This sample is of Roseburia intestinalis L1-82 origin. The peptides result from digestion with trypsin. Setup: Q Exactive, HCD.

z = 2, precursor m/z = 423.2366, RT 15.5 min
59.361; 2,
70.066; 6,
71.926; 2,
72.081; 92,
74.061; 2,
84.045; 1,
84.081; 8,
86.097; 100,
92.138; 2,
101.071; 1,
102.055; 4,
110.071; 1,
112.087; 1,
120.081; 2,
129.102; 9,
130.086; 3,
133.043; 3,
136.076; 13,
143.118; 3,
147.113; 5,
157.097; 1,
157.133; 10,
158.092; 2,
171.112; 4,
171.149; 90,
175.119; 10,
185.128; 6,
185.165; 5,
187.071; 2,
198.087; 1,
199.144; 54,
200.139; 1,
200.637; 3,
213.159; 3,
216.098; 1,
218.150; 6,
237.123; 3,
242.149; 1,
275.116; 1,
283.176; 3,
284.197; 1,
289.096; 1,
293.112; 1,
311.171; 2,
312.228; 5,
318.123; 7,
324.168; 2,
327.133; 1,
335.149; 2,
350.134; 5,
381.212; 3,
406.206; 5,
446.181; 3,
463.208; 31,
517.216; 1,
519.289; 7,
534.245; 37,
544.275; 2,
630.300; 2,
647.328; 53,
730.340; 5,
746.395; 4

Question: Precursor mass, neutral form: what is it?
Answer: 844.459 Da [(m/z − 1.00728) × 2].

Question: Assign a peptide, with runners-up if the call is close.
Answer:
1) VVLAGAC[Carbamidomethyl]R (99%)

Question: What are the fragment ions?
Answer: imm(V) at 72.081, imm(L/I) at 86.097, imm(R-NH3) at 112.087, imm(C(cam)) at 133.043, LA-CO internal at 157.133, y1-NH3 at 158.092, a2 at 171.149, y1 at 175.119, LA internal at 185.128, VL-CO internal at 185.165, b2 at 199.144, VL internal at 213.159, LAG internal at 242.149, VLA internal at 284.197, GAC[Carbamidomethyl] internal at 289.096, b3 at 312.228, y2-NH3 at 318.123, y6++ at 324.168, y2 at 335.149, y4-NH3 at 446.181, y4 at 463.208, y5-NH3 at 517.216, y5 at 534.245, y6-NH3 at 630.300, y6 at 647.328, y7 at 746.395

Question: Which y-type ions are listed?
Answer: y1, y2, y4, y5, y6 and y7.

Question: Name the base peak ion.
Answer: The identity of the m/z 86.097 peak is imm(L/I): the immonium ion of leucine or isoleucine.

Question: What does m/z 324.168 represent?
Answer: m/z 324.168 represents y6++, namely the last 6 residues (LAGACR), charge 2+.